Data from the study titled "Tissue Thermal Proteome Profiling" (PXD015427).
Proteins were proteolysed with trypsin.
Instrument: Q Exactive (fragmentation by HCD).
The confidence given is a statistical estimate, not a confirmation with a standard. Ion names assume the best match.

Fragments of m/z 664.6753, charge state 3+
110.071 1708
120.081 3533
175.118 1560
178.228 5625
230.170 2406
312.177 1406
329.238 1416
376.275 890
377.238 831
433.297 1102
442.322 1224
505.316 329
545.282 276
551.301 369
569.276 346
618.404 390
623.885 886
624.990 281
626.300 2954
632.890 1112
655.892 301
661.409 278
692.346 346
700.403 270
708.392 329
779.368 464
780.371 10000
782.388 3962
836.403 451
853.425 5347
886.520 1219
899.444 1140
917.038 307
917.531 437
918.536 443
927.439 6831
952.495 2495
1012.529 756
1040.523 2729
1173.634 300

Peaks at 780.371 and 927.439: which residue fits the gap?
Observed difference: 147.068. Matching residue: phenylalanine (F). Residue mass: 147.068.

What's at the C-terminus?
R, that is, arginine.

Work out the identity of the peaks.
175.12 y1 | 312.18 y2 | 569.28 y4 | 626.30 y5 | 782.39 y7 | 853.43 y8 | 952.50 y9 | 377.24 b1 | 551.30 b3 | 780.37 b6 | 927.44 b7 | 1040.52 b8 | 836.40 y8-NH3 | 899.44 a7 | 1012.53 a8 | 110.07 imm. H | 120.08 imm. F | 230.17 tag ion

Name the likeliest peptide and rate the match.
(+229.16)-FSSGGDFLVAGVGQEHR
Certainty: 99%
Alternative assignments: none in contention

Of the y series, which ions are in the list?
y1, y2, y4, y5, y7, y8 and y9.

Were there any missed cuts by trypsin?
Missed cleavages: none.

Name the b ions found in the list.
b1, b3, b6, b7 and b8.

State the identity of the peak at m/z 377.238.
That's b1 at m/z 377.238, in other words the first residue (F), charge 1+.